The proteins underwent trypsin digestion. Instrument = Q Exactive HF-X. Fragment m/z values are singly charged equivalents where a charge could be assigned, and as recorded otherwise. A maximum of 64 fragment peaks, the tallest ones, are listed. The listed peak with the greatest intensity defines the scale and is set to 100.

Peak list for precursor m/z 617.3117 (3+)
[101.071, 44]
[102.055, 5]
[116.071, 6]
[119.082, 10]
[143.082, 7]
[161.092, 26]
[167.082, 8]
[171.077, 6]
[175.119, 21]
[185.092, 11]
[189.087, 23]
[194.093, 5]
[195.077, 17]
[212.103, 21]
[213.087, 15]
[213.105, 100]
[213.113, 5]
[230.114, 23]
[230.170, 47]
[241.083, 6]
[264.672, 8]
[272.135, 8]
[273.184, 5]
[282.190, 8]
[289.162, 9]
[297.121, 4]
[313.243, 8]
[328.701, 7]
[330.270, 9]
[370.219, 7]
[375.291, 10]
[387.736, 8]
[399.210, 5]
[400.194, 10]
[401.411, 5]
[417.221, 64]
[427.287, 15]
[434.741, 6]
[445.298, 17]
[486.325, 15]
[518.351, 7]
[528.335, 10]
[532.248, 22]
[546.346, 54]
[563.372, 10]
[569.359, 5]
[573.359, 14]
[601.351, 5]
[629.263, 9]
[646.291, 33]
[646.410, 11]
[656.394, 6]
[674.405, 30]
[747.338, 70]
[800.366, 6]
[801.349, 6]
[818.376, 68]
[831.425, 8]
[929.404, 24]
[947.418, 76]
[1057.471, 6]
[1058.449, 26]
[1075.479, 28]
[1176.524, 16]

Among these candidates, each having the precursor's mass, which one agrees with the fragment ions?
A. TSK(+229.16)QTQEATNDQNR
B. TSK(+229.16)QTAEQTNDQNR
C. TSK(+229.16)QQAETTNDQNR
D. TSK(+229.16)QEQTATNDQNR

Option: A; peptide: TSK(+229.16)QTQEATNDQNR. How many b and y ions match? 14 for A, 12 for B, 11 for C and 12 for D.

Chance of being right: 0.99
Ions assigned: {"101.071": "imm Q", "102.055": "imm E", "161.092": "a2", "171.077": "b2-H2O", "175.119": "y1", "189.087": "b2", "212.103": "internal-QT-H2O", "230.114": "internal-QT", "230.170": "whole tag", "264.672": "b3-H2O++", "272.135": "y2-NH3", "289.162": "y2", "328.701": "b4-H2O++", "399.210": "y3-H2O", "400.194": "y3-NH3", "417.221": "y3", "427.287": "internal-SK(+229.16)-H2O", "445.298": "internal-SK(+229.16)", "486.325": "internal-K(+229.16)Q", "518.351": "a3", "528.335": "b3-H2O", "532.248": "y4", "546.346": "b3", "573.359": "internal-SK(+229.16)Q", "629.263": "y5-NH3", "646.291": "y5", "646.410": "a4", "656.394": "b4-H2O", "674.405": "b4", "747.338": "y6", "800.366": "y7-H2O", "801.349": "y7-NH3", "818.376": "y7", "831.425": "y12++", "929.404": "y8-H2O", "947.418": "y8", "1057.471": "y9-H2O", "1058.449": "y9-NH3", "1075.479": "y9", "1176.524": "y10"}